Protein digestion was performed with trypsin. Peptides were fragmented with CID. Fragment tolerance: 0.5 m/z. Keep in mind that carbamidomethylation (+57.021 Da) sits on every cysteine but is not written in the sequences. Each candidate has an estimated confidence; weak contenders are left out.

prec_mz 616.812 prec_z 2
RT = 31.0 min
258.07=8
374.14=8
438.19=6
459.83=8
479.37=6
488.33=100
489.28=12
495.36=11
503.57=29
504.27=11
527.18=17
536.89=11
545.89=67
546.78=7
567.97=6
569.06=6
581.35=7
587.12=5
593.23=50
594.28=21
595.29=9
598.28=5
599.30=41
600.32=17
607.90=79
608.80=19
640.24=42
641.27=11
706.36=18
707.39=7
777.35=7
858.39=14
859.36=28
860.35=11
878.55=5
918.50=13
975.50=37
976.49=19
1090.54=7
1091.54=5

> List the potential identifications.
AADPTAIPEGYK
Reliability: 0.99

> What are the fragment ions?
ion	m/z
b3	258.07
b5-H2O	438.19
y9^2	488.33
b6	527.18
y10-H2O^2	536.89
y10^2	545.89
y11^2	581.35
y5	593.23
y5+i	594.28
parent-H2O^2	607.90
b7	640.24
b7+i	641.27
y6	706.36
y6+i	707.39
y7	777.35
y8	878.55
y9	975.50
y9+i	976.49
y10	1090.54
y10+i	1091.54

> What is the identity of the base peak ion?
m/z 488.33, ion y9^2, the last 9 residues (PTAIPEGYK), charge 2+.